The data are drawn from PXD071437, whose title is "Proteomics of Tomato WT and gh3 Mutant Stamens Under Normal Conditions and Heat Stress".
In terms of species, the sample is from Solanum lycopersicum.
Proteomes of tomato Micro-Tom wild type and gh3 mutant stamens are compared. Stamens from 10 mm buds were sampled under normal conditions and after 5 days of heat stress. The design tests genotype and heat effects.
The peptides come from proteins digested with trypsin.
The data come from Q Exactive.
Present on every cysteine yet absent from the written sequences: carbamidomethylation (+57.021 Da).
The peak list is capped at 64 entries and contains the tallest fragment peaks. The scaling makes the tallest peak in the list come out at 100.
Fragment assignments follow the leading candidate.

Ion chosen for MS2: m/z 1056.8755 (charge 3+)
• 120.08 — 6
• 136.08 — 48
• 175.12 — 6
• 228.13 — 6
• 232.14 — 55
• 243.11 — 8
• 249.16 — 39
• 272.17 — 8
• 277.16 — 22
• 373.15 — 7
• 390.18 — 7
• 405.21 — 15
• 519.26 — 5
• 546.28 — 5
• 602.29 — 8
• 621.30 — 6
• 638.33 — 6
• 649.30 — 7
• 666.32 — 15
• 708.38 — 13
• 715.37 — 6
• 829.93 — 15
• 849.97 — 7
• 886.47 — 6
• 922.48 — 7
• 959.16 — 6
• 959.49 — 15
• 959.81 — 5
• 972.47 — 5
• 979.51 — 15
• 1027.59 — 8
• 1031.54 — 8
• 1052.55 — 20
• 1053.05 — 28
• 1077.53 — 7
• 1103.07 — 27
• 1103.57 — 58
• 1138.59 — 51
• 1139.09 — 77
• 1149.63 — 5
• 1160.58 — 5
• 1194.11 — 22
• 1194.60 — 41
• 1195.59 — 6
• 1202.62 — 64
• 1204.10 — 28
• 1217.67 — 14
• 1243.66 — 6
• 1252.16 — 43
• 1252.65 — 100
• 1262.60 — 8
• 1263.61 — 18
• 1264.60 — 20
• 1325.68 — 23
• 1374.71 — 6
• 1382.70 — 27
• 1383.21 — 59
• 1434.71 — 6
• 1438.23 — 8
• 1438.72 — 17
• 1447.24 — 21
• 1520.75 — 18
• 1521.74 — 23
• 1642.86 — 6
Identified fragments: 175.12 -> y1+ +R, 232.14 -> y2+ +G, 1031.54 -> y11+, 1160.58 -> y12+ +E, 708.38 -> y14++ +RV, 829.93 -> y17++ +GAD, 886.47 -> y18++ +L, 1052.55 -> y21++ +FNA, 1103.07 -> y22++ +T, 1138.59 -> y23++ +A, 1202.62 -> y24++ +Q, 1252.16 -> y25++ +V, 1325.68 -> y26++ +F, 1382.70 -> y27++ +N, 277.16 -> b2+ +YL, 405.21 -> b3+ +Q, 519.26 -> b4+ +N, 666.32 -> b5+ +F, 1383.21 -> b26++, 1194.11 -> y24-NH3++, 1243.66 -> y25-NH3++, 1438.23 -> y28-NH3++, 649.30 -> b5-NH3+, 1194.60 -> b10-H2O+, 1195.59 -> b10-NH3+, 1374.71 -> b26-NH3++, 249.16 -> a2+, 638.33 -> a5+, 228.13 -> int VQ, 243.11 -> int QN, 390.18 -> int QNF, 120.08 -> F immonium, 136.08 -> Y immonium, 1053.05 -> y21++ isotope, 1103.57 -> y22++ isotope, 1139.09 -> y23++ isotope, 1252.65 -> y25++ isotope, 1438.72 -> y28-NH3++ isotope
Candidate peptides:
- YLQNFVQATFNALGADRVEGATLVVSGDGR, probability 0.99
Modified residues: none
Molecular formula: C139H218N40O45
Precursor mass error: +1.5 ppm
Intensity explained: 77%
Bond coverage: 16 of 29
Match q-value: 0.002
Source protein: phosphoglucomutase (alpha-D-glucose-1,6-bisphosphate-dependent) (LOC101267885, A0A3Q7G087)
Organism: Solanum lycopersicum
Precursor neutral mass: 3167.605 Da